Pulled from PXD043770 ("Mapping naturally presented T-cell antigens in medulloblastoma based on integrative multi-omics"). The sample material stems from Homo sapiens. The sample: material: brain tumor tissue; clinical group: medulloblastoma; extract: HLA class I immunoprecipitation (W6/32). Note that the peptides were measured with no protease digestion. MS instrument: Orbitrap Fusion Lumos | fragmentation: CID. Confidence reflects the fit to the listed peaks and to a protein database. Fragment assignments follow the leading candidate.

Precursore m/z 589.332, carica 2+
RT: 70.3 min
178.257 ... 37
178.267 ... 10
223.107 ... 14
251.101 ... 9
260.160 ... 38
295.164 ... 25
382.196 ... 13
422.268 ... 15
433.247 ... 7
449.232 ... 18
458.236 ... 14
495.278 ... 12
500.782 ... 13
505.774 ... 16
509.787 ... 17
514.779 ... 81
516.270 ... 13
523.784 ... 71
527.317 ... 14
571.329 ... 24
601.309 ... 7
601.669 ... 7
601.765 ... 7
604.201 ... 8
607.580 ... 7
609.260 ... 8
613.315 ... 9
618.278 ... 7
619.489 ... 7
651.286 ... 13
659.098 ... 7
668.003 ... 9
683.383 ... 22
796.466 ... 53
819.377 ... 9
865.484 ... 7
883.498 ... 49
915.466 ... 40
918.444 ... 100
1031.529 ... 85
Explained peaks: 295.164 = y2; 382.196 = y3; 433.247 = b9-H2O++; 495.278 = y4; 514.779 = b10-H2O++; 523.784 = b10++; 683.383 = b7; 796.466 = b8; 865.484 = b9-H2O; 883.498 = b9
Likeliest peptide: GPRATSILSYL (90%)
Mods: none; Chemical formula: C53H88N14O16; Intensity explained: 37%; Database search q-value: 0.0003; From protein: RIPOR family member 3 (RIPOR3, Q96MK2); Position in protein: 373-383; Measured neutral mass: 1176.649 Da; Order not shown by the fragments: G1-I7